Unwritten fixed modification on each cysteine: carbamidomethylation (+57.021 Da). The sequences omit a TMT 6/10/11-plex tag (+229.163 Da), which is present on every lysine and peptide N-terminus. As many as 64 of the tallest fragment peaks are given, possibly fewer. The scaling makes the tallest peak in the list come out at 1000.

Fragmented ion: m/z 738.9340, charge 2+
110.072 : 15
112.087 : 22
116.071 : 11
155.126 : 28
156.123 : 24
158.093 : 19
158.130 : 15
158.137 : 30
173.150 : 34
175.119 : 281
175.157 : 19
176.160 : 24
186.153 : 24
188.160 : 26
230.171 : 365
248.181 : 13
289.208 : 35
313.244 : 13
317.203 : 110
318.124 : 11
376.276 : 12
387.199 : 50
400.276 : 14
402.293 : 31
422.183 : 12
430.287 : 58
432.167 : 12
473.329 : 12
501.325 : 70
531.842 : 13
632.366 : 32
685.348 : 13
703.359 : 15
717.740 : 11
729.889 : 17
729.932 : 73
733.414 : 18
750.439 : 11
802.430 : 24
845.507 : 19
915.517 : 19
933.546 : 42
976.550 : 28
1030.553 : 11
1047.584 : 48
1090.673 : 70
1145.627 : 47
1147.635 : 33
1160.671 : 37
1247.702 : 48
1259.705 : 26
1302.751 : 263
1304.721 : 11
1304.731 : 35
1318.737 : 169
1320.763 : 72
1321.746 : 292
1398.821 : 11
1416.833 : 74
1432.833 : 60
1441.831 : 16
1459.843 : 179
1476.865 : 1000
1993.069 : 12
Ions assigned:
| m/z | ion |
|---|---|
| 112.087 | R-NH3 immonium |
| 158.093 | y1-NH3 |
| 175.119 | y1 |
| 230.171 | whole tag |
| 289.208 | a1 |
| 317.203 | b1 |
| 387.199 | y3 |
| 402.293 | a2 |
| 430.287 | b2 |
| 473.329 | a3 |
| 501.325 | b3 |
| 632.366 | b4 |
| 729.932 | parent-H2O 2+ |
| 733.414 | b5 |
| 845.507 | y5 |
| 976.550 | y6 |
| 1030.553 | y7-NH3 |
| 1047.584 | y7 |
| 1090.673 | b6 |
| 1160.671 | y8 |
| 1302.751 | b8 |
| 1476.865 | parent |
Putative peptide: SLAMTKPDR (99%)
Modified residues: only the fixed ones
Theoretical neutral mass: 1475.8536 Da
Precursor error: -0.1 ppm
Explained intensity: 63%
Cleavages seen: 7 of 8
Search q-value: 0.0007
From protein: Cytoplasmic dynein 1 heavy chain 1 (DYNC1H1, Q14204)
Neutral mass: 1475.853 Da

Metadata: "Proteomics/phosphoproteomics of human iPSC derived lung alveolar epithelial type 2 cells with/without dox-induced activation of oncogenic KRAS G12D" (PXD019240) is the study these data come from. Biological source: Homo sapiens. Enzyme used for proteolysis: trypsin. For these measurements the instrument was Q Exactive HF-X. Processing: isotope clusters collapsed and converted to charge 1; other peaks left as measured.